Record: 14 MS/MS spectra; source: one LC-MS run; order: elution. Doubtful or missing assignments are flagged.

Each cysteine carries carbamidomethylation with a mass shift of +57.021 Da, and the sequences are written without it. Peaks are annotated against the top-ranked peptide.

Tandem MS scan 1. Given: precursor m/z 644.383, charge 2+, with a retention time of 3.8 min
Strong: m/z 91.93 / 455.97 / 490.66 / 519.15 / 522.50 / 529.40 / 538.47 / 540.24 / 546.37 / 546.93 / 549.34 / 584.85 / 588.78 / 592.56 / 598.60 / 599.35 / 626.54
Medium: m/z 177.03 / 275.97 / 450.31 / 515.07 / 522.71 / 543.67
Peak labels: nothing assigned
Sequence: unknown

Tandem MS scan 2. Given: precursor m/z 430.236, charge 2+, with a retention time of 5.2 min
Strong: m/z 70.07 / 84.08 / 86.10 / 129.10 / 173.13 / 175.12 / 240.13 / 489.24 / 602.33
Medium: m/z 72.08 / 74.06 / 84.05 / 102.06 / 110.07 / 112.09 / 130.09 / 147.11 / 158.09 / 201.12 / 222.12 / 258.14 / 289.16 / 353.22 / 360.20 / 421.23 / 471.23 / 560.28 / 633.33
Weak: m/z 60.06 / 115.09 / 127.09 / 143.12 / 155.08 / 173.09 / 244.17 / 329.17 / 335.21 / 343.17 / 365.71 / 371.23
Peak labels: 175.12 y1 | 289.16 y2 | 360.20 y3 | 489.24 y4 | 602.33 y5 | 365.71 y6++ | 258.14 b2 | 371.23 b3 | 158.09 y1-NH3 | 343.17 y3-NH3 | 471.23 y4-H2O | 240.13 b2-H2O | 353.22 b3-H2O | 102.06 a1 | 421.23 precursor-H2O++ | 84.05 immonium E-H2O | 84.08 immonium K-NH3 | 86.10 immonium L/I | 112.09 immonium R-NH3
Sequence: EKIEANR, probability 98%
Calculated mass: 858.4559 Da; Intensity explained: 53%; Taxon: Mus musculus

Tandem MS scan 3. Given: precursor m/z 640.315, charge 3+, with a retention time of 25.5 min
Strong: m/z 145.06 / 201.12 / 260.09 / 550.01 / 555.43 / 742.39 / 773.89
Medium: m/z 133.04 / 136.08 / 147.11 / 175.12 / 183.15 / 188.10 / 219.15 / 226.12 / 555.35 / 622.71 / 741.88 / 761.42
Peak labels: 147.11 y1 | 773.89 y14++ | 145.06 b2 | 260.09 b3 | 741.88 y14-CH4SO++ | 226.12 int. GAP
Sequence: SGDLGDM(ox)EPLKGAPLM(ox)QK, probability 60%

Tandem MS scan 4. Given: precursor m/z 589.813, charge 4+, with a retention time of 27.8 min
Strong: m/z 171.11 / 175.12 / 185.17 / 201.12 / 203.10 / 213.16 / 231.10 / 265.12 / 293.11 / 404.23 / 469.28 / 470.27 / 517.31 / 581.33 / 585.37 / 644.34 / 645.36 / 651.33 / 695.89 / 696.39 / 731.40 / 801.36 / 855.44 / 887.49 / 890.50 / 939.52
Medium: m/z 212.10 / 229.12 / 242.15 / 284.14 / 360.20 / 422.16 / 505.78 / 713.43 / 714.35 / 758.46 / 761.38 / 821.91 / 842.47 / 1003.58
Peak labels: 890.50 y8 | 1003.58 y9 | 581.33 y11++ | 645.36 y12++ | 695.89 y13++ | 731.40 y14++ | 213.16 b2 | 714.35 b7-H2O | 185.17 a2 | 696.39 y13++ 13C
Sequence: LVTEMGTYATQSALSSSRPTKK, probability 90%
Calculated mass: 2355.2104 Da; Intensity explained: 27%; Taxon: Mus musculus

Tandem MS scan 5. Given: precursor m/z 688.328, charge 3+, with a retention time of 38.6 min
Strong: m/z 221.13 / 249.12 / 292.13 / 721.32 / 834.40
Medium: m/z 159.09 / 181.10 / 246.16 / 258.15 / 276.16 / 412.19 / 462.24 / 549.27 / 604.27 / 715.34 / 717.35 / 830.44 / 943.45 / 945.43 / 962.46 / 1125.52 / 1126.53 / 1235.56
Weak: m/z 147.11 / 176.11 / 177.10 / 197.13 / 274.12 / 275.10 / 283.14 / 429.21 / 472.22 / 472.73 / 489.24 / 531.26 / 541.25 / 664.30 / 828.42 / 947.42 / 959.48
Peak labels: nothing assigned
Sequence: not identified

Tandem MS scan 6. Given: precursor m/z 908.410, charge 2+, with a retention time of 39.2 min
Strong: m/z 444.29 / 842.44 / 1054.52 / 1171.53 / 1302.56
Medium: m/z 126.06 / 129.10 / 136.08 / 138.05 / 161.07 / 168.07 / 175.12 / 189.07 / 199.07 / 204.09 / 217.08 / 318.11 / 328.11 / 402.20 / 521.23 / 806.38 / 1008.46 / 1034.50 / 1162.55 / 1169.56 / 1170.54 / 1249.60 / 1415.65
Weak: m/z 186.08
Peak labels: 175.12 y1 | 444.29 y4 | 842.44 y8 | 1054.52 y10 | 1169.56 y11 | 189.07 b2 | 318.11 b3 | 161.07 a2 | 199.07 int. ES-H2O | 217.08 int. ES | 328.11 int. DPD
Sequence: GMESELDPDPEGDLGVR, probability 90%
Calculated mass: 1814.7993 Da; Intensity explained: 58%; Taxon: Mus musculus

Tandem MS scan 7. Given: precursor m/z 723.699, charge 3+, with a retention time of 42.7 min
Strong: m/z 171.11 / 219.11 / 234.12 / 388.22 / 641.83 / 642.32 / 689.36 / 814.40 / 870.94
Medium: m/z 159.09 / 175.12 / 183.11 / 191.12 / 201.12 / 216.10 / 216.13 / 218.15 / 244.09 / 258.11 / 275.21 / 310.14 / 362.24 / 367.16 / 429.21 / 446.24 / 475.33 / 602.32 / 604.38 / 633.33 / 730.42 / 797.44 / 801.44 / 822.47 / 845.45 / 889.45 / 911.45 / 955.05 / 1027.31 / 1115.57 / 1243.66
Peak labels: nothing assigned
Sequence: no confident match

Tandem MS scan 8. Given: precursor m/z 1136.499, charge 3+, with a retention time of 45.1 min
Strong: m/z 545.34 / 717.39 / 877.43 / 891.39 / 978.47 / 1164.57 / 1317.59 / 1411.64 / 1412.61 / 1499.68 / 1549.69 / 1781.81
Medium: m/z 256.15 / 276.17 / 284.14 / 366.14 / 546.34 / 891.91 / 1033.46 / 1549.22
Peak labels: nothing assigned
Sequence: not identified

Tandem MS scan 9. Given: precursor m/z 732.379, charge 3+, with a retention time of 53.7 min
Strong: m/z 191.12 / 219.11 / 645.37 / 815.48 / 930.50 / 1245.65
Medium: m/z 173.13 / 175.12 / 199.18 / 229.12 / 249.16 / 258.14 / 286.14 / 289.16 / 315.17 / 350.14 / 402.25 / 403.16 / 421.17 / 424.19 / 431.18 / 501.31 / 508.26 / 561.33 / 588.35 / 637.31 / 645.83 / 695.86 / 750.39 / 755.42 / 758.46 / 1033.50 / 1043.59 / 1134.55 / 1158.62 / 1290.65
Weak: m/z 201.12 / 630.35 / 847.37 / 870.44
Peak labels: nothing assigned
Sequence: no confident match

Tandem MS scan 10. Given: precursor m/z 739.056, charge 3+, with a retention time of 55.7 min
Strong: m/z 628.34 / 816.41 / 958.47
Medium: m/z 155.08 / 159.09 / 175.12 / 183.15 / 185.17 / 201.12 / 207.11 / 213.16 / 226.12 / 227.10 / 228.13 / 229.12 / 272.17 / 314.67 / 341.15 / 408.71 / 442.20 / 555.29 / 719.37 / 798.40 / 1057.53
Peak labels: 175.12 y1 | 272.17 y2 | 628.34 y6 | 314.67 y6++ | 816.41 y15++ | 207.11 y4-NH3++
Sequence: LGTQSPSTSVRMERGTPASPR, probability 60%

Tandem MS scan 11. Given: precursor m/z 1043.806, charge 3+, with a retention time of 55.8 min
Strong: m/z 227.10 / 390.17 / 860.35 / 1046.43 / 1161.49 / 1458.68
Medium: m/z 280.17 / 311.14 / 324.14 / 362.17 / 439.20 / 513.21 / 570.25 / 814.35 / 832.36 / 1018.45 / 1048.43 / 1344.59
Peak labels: 439.20 y3 | 814.35 y8 | 1161.49 y11 | 1458.68 y14 | 1046.43 y10-H2O | 311.14 b3-H2O | 227.10 int. PE | 324.14 int. HW | 362.17 int. YPT | 390.17 int. PEY
Sequence: EAQFNSFSGNSLPEYPTVPSYSSSGGHWP, probability 60%

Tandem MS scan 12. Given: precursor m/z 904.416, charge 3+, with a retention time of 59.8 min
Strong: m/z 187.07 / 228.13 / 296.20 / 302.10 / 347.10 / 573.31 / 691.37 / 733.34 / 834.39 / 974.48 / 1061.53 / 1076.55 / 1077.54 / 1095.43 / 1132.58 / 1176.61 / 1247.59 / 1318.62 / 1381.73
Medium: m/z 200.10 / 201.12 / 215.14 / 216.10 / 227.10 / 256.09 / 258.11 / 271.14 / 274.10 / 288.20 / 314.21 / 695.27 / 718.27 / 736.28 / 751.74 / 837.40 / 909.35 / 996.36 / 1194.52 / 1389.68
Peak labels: nothing assigned
Sequence: none found

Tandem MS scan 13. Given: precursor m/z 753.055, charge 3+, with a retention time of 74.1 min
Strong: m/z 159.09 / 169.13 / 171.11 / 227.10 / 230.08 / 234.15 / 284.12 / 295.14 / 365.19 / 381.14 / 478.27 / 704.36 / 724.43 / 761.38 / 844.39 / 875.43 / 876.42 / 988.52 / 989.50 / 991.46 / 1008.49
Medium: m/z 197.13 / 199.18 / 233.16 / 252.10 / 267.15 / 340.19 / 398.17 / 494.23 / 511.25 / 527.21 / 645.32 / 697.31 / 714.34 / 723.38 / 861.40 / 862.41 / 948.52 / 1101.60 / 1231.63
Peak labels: nothing assigned
Sequence: unknown

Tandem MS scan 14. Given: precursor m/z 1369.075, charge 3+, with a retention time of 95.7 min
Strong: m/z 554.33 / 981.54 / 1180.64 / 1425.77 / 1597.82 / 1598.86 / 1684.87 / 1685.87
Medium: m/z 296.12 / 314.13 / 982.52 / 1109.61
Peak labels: 554.33 y4 | 981.54 y8 | 1109.61 y9 | 1180.64 y10 | 1684.87 b16 | 296.12 int. PDT-H2O | 314.13 int. PDT | 1685.87 b16 13C
Sequence: DTVLSALSREPTVDISPDTVGTLSLIMLAQAQEVFFLK, probability 60%

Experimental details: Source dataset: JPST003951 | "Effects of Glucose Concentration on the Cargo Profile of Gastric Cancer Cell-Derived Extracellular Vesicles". Sample organism: Mus musculus. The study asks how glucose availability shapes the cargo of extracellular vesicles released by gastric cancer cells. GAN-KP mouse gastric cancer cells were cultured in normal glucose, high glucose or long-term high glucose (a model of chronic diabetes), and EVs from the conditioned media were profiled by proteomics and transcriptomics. The sample: strain: GAN-KP gastric cancer cells; material: extracellular vesicles from conditioned medium. For digestion, trypsin was used. The mass spectrometer used for acquisition was Q Exactive.